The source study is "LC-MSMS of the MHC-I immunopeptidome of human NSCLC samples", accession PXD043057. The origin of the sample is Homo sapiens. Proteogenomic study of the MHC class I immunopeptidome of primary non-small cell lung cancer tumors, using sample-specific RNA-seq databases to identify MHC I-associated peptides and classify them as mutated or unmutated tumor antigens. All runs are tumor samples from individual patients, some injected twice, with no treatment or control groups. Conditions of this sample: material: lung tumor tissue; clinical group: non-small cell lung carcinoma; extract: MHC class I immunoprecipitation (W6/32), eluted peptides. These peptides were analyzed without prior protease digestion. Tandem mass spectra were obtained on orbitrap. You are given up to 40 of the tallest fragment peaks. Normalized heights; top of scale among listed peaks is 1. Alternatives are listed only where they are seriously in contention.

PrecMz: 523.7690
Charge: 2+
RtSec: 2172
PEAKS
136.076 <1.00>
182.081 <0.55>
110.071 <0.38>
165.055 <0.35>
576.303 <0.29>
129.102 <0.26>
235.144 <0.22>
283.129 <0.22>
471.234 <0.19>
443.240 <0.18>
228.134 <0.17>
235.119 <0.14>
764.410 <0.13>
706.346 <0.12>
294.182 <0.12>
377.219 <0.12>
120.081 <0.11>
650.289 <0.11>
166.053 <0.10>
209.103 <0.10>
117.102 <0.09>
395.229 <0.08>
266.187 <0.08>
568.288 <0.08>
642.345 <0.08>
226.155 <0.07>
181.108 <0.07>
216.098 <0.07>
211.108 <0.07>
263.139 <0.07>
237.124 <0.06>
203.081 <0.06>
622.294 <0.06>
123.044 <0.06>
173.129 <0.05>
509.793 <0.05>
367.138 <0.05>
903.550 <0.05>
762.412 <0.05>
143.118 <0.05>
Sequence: YVAHPPVTY
P(correct): 99%
Other contenders: none
Modified residues: none; Elemental formula: C51H71N11O13; Calculated mass: 1045.5233 Da; Error: +0.2 ppm; Cleavages seen: 5 of 8; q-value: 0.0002; Protein: Terminal nucleotidyltransferase 5C (TENT5C, Q5VWP2); Neutral mass: 1045.523 Da; Order not shown by the fragments: Y1-V2, A3-H4, P6-V7
Matched peaks:
182.081 → y1 +Y
283.129 → y2 +T
576.303 → y5 +PPV
263.139 → b2 +YV
471.234 → b4 +AH
568.288 → b5 +P
764.410 → b7 +PV
235.144 → a2
443.240 → a4
181.108 → internal-AH-CO
209.103 → internal-AH
235.119 → internal-HP
294.182 → internal-PPV
395.229 → internal-PPVT
110.071 → H immonium
136.076 → Y immonium